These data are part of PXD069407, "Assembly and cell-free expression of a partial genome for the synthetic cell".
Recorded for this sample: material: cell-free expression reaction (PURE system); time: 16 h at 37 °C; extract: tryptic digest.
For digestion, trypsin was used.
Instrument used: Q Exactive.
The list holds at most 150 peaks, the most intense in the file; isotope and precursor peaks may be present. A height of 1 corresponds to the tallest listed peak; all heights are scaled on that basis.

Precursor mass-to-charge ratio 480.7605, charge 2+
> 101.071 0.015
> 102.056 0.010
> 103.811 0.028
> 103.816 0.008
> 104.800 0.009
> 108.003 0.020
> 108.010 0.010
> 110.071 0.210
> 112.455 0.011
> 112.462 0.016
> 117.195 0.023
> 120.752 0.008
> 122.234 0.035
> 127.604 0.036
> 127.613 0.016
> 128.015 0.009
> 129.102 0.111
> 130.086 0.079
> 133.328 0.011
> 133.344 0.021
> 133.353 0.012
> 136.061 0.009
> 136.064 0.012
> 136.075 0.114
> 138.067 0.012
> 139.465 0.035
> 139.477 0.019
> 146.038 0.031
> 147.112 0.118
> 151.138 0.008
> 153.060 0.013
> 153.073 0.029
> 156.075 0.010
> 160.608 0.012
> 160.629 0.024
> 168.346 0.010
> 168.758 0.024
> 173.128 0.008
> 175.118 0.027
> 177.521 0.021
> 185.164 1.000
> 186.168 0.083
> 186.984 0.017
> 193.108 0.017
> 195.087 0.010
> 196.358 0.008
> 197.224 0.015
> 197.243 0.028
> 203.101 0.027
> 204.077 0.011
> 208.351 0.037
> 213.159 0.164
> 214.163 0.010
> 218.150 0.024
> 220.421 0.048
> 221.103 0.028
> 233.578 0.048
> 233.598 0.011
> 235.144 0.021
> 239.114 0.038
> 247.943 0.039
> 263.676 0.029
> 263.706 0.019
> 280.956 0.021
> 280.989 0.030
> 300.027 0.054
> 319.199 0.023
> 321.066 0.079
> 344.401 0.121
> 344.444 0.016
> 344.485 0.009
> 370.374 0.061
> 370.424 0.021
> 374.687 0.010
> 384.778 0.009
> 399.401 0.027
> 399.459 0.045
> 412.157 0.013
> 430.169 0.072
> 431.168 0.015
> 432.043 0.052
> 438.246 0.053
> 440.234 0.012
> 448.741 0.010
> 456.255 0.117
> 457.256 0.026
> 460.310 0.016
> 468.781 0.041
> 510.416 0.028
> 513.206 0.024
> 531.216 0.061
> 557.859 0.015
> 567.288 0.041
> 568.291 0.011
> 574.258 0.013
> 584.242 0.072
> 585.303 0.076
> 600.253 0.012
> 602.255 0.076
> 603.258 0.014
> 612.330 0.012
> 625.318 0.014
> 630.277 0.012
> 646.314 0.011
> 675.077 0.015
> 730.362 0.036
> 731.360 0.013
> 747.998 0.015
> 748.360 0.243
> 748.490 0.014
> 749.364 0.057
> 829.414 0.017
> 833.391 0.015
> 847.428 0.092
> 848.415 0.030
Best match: LVYEHTAK (0.99)
Calculated mass: 959.5076 Da; Precursor mass error: -1.2 ppm; Backbone bonds with an ion: 7 of 7; From protein: Leucine--tRNA ligase (leuS, Q8XBN8); Residues: 676-683; Neutral mass: 959.506 Da; Order taken from the database: none
Annotated peaks: y1 at 147.112, y2 at 218.150, y3 at 319.199, y4 at 456.255, y5 at 585.303, y6 at 748.360, y6^2+ at 374.687, y7 at 847.428, b2 at 213.159, y1-H2O at 129.102, y1-NH3 at 130.086, y4-H2O at 438.246, y5-H2O at 567.288, y7-H2O at 829.414, a2 at 185.164, internal-HT-H2O at 221.103, internal-HT at 239.114, internal-YEH-H2O at 412.157, internal-YEH at 430.169, internal-YEHT at 531.216, imm. E at 102.056, imm. H at 110.071, imm. Y at 136.075, a2 isotope at 186.168, b2 isotope at 214.163, internal-YEH isotope at 431.168, y4 isotope at 457.256, y5-H2O isotope at 568.291, y6 isotope at 749.364